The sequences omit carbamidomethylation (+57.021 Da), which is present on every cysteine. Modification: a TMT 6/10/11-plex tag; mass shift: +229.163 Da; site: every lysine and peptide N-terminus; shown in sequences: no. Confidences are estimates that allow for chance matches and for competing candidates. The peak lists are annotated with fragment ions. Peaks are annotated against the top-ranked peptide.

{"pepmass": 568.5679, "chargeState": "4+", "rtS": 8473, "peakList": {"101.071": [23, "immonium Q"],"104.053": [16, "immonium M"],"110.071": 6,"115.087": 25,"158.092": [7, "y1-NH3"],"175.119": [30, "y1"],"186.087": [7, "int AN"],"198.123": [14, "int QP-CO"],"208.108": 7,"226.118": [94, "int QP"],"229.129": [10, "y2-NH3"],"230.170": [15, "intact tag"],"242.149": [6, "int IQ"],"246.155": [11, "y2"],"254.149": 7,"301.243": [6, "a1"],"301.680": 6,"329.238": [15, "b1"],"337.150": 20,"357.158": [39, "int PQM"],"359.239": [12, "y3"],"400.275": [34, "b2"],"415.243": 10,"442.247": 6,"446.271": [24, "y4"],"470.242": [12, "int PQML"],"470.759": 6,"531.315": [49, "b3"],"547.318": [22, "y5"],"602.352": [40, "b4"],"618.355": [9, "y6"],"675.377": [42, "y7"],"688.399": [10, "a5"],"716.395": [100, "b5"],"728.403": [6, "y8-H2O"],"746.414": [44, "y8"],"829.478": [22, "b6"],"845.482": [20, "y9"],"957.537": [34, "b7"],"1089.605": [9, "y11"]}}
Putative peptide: VAMANIQPQMLVAGATSIAR (firm)
Modified residues: only the fixed ones | Molecular formula: C95[13C]4H172N27[15N]O28S2 | Calculated monoisotopic mass: 2270.2442 Da | Precursor mass error: -0.7 ppm | Intensity explained: 89% | Protein: Vinculin (Vcl, Q64727) | Residues: 739-758 | Organism: Mus musculus | Precursor neutral mass: 2270.242 Da | Residues the ladder does not order: P8-Q9, M10-L11

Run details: Taxonomy: Mus musculus. Experimental condition: material: primary lung fibroblasts; tmt channels: control, hypoosmotic, hyperosmotic, low temperature, high temperature (duplicates) mixed in one run. Protease: trypsin. Acquisition details: instrument Q Exactive, fragmentation HCD.